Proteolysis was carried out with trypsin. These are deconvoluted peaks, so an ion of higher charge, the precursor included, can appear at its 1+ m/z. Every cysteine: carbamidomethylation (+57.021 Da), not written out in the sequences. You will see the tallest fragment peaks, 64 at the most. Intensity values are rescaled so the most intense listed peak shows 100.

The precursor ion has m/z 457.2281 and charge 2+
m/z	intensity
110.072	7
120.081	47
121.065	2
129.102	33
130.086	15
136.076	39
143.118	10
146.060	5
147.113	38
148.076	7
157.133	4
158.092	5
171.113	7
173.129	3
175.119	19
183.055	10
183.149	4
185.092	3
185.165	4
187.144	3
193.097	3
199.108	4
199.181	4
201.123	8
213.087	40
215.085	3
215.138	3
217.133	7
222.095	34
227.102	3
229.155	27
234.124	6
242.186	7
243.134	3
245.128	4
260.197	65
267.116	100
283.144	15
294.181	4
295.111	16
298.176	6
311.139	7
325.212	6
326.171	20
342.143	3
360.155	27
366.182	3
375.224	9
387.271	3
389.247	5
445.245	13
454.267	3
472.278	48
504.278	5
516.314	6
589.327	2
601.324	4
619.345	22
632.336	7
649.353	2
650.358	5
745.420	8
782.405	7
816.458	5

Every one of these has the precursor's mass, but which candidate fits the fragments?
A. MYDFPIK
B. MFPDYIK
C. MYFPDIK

MYFPDIK, choice C.

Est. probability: 99%
Matched peaks: [(120.08, "Imm-F"), (129.10, "y1-H2O"), (130.09, "y1-NH3"), (136.08, "Imm-Y"), (147.11, "y1"), (185.09, "PD-CO internal"), (213.09, "PD internal"), (217.13, "FP-CO internal"), (242.19, "y2-H2O"), (245.13, "FP internal"), (260.20, "y2"), (267.12, "a2"), (283.14, "YF-CO internal"), (295.11, "b2"), (311.14, "YF internal"), (326.17, "PDI internal"), (360.16, "FPD internal"), (375.22, "y3"), (454.27, "y4-H2O"), (472.28, "y4"), (619.35, "y5"), (782.41, "y6")]